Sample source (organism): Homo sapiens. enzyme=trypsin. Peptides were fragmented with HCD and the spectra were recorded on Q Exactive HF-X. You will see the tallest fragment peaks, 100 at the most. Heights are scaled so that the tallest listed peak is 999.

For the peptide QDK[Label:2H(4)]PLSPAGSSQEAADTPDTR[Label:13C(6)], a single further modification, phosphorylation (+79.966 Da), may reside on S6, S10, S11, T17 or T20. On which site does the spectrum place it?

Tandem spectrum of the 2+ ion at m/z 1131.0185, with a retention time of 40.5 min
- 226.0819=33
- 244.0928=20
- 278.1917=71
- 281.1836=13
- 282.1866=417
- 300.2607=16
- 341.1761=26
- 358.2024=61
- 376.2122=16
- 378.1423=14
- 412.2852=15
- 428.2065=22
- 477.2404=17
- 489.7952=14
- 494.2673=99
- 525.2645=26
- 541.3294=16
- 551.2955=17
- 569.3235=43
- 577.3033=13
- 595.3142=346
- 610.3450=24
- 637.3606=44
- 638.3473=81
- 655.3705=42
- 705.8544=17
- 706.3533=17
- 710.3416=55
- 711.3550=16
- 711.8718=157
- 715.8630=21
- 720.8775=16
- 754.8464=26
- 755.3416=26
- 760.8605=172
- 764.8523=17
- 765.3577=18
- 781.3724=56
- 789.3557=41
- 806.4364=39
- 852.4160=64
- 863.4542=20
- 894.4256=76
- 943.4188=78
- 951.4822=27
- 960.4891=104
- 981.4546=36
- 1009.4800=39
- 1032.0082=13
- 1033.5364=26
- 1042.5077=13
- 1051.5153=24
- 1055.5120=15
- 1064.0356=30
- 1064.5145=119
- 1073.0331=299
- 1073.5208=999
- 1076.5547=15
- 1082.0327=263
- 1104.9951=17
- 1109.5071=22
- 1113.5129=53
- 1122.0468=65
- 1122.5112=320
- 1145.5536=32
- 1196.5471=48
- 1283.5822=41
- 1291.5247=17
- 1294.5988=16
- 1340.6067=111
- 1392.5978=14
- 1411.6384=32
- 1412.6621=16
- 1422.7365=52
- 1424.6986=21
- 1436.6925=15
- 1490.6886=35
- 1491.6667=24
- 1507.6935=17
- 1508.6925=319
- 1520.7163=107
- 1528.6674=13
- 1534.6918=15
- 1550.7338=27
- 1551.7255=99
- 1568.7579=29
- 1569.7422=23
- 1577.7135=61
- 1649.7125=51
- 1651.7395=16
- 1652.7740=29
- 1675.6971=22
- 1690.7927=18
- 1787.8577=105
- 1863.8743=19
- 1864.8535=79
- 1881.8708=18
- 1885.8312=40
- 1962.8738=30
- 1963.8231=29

The site is S6, that is, QDK[Label:2H(4)]PLS[Phospho]PAGSSQEAADTPDTR[Label:13C(6)]. Judged by y12 at 1283.5822, y13 at 1340.6067 and y15 at 1508.6925, the fit is to S6 and not to S10. The signal assigned to y11 at 1196.5471, y13 at 1340.6067 and y15 at 1508.6925 is compatible with S6 and not with S11. Looking at y5 at 595.3142, y13 at 1340.6067 and y15 at 1508.6925, the match is with S6, not with T17.

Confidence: very high, 99%
Ions assigned:
226.0819 b2-H2O
244.0928 b2
282.1866 y2
358.2024 b3-H2O
376.2122 b3
378.1423 internal PLS[Phospho]
477.2404 y4-NH3
494.2673 y4
569.3235 b5-NH3
577.3033 y5-H2O
595.3142 y5
655.3705 b6-H3PO4
710.3416 y6
754.8464 y15 2+
755.3416 y15 2+ isotope
781.3724 y7
789.3557 y16-H3PO4 2+
852.4160 y8
894.4256 y18-H3PO4 2+
943.4188 y18 2+
960.4891 y19-H3PO4 2+
981.4546 y9
1009.4800 y19 2+
1082.0327 precursor-H3PO4 2+
1109.5071 y10
1122.5112 precursor-NH3 2+
1196.5471 y11
1283.5822 y12
1340.6067 y13
1392.5978 b13-NH3
1411.6384 y14
1490.6886 y15-H2O
1491.6667 y15-NH3
1508.6925 y15
1568.7579 b16-H3PO4
1577.7135 y16-H3PO4
1649.7125 b16-NH3
1675.6971 y16
1690.7927 y17-H3PO4
1787.8577 y18-H3PO4
1881.8708 b19-H3PO4
1885.8312 y18